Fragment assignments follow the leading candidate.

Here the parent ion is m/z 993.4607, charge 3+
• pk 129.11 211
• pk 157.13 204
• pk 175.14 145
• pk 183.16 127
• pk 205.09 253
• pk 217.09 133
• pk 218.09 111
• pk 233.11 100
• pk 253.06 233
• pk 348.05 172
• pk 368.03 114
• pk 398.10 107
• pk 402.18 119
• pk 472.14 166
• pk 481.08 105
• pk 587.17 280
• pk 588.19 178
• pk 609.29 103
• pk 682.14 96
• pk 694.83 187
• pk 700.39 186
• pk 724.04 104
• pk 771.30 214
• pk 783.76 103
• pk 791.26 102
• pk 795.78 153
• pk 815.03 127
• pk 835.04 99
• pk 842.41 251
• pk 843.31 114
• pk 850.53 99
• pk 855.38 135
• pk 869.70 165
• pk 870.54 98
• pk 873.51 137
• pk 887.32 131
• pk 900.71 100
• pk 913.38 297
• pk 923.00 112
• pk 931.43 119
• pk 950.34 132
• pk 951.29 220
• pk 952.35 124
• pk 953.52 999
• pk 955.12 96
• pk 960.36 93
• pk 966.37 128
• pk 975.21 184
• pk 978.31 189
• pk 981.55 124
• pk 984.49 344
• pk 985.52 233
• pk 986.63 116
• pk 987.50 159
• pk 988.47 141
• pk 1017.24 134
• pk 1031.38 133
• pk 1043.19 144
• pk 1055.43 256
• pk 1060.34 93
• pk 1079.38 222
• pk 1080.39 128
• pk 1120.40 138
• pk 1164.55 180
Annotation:
mz,ion
953.52,b17-H2O^2
984.49,y11
913.38,y10
587.17,y6
1055.43,y12
842.41,y9
771.30,y8
700.39,y7
1164.55,y23^2
348.05,b3
987.50,precursor-H2O^3
1043.19,y21^2
855.38,b15^2
966.37,y11-H2O
402.18,y4
843.31,y9 iso1
233.11,b2
Suggested sequence: TMDTSDNEDNNNTKEDVAAAAALGQLAAK
Estimated probability: 0.99
PTMs: none
Formula: C119H196N36O51S
Calculated mass: 2977.3571 Da
Mass error: +1.1 ppm
Intensity explained: 38%
Bond coverage: 13 of 28
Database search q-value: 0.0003

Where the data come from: Organisms in this study: Drosophila melanogaster and Homo sapiens. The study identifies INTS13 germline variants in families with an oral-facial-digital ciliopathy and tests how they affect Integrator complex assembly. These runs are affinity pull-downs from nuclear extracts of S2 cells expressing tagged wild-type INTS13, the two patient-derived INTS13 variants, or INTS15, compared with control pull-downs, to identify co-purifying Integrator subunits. Conditions of this sample: strain: S2. Digested with trypsin. The mass spectrometer was Orbitrap Fusion. The fragment scans are low resolution (about ±0.5 m/z).